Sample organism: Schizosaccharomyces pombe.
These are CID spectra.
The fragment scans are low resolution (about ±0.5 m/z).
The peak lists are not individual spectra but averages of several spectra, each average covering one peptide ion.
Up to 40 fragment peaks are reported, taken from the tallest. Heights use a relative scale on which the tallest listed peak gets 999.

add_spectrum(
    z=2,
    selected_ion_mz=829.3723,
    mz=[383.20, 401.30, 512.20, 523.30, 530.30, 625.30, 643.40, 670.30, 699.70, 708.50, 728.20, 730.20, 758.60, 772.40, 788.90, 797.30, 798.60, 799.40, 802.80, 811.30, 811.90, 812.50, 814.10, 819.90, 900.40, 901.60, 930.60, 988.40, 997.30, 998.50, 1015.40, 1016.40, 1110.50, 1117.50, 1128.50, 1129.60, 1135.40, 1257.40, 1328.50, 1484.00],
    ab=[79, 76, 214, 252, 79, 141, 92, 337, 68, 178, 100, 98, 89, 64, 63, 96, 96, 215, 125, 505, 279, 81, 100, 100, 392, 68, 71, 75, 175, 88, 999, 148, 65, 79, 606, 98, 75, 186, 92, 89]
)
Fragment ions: 383.20 -> b4-H2O+, 401.30 -> b4+, 512.20 -> b5-H2O+, 523.30 -> y4+, 530.30 -> b5+, 625.30 -> b6-H2O+, 643.40 -> b6+, 670.30 -> y5+, 708.50 -> y12++, 799.40 -> y6+, 900.40 -> y7+, 901.60 -> y7+ 13C, 988.40 -> b9+, 1015.40 -> y8+, 1016.40 -> y8+ 13C, 1110.50 -> y9-H2O+, 1117.50 -> b10-H2O+, 1128.50 -> y9+, 1129.60 -> y9+ 13C, 1135.40 -> b10+, 1257.40 -> y10+, 1328.50 -> y11+
ID: ELSAEIDTEM[+15.9949]SNFR
Confidence: 99%
Runners-up: nothing close
Mods: oxidation on M10; Formula: C68H108N18O28S; Calculated mass: 1656.7301 Da; Protein match: Protein fmp32, mitochondrial (fmp32, O14042); Position in protein: 170-183; Protein's organism: Schizosaccharomyces pombe; Residues the ladder does not order: E1-L2, S11-R14